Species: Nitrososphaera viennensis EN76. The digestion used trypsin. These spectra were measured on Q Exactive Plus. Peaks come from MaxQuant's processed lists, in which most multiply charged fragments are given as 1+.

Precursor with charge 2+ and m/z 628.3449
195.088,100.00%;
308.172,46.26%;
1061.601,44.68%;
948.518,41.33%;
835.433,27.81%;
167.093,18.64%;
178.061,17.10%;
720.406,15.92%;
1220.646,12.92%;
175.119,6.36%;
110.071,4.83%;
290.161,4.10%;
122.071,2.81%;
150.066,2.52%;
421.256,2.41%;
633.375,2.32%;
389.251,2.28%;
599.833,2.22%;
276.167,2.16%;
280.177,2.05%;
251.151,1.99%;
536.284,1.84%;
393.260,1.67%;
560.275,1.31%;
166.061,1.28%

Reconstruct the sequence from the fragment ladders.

Precursor m/z = 628.3449, charge = 2+, neutral mass = 1254.675 Da.

y series, read from the C-terminus, starting from water plus a proton (19.018):
y1 175.119: +156.101 = R
y2 276.167: +101.048 = T
y3 389.251: +113.084 = L/I
y5 633.375: +244.124 = a gap that may be F + P, or L/I + M (this step gives no order)
y6 720.406: +87.031 = S
y7 835.433: +115.027 = D
y8 948.518: +113.085 = L/I
y9 1061.601: +113.083 = L/I
Delta mass, final y ion to intact peptide (MH+): 194.08 = a gap that may be G + H (this step gives no order)

b-ion ladder, read starting at the N-terminus, from a single proton (1.007):
b2 195.088: +194.081 = a gap that may be G + H (this step gives no order)
b3 308.172: +113.084 = L/I
b4 421.256: +113.084 = L/I
b5 536.284: +115.028 = D

The steps fix {194.081}LLDS{244.124}LTR, where a mass stands for residues that they leave open. Read L as L or I.

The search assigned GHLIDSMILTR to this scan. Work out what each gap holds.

GH weighs 194.080, for the gap of 194.081.
MI weighs 244.125, for the gap of 244.124.
Calculated mass 1254.675 Da; observed 1254.675 Da.

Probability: 99%
Fragment annotation: 175.12: y1, 276.17: y2, 389.25: y3, 633.38: y5, 720.41: y6, 835.43: y7, 948.52: y8, 1061.60: y9, 599.83: y10^2, 195.09: b2, 308.17: b3, 421.26: b4, 536.28: b5, 290.16: b3-H2O, 167.09: a2, 280.18: a3, 393.26: a4, 251.15: int HL, 110.07: H immonium